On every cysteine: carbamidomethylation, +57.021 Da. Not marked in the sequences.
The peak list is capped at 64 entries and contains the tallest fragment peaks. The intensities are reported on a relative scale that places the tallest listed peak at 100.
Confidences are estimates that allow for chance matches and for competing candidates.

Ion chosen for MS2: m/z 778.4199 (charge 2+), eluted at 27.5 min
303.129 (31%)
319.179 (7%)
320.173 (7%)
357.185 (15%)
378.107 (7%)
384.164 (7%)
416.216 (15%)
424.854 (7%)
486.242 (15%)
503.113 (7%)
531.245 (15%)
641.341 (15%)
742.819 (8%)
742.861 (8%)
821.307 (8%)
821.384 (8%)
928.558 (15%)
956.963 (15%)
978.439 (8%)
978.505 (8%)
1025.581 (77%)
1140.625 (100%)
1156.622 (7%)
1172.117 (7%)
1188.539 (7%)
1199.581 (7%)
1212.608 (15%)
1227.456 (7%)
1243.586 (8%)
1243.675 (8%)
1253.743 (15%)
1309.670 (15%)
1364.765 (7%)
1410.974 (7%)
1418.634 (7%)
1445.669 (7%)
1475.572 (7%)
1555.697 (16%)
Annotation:
m/z 303.129: b(3)
m/z 416.216: b(4)
m/z 531.245: b(5)
m/z 928.558: y(9)
m/z 1025.581: y(10)
m/z 1140.625: y(11)
m/z 1364.765: y(13)-NH3
Top candidate: SSQIDPIDVLNAGVK
Estimated confidence: 90%
Also possible: n/a
Mods: none
Elemental formula: C67H114N18O24
Precursor error: -0.1 ppm
Bond coverage: 4 of 14
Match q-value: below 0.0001

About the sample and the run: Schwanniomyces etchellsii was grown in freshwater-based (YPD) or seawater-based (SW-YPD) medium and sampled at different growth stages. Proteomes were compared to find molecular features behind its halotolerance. Sample conditions: organism: Schwanniomyces etchellsii; strain: CECT 11406; material: yeast cells. Peptides were produced with trypsin as the protease. Analysis was carried out on TripleTOF 6600+.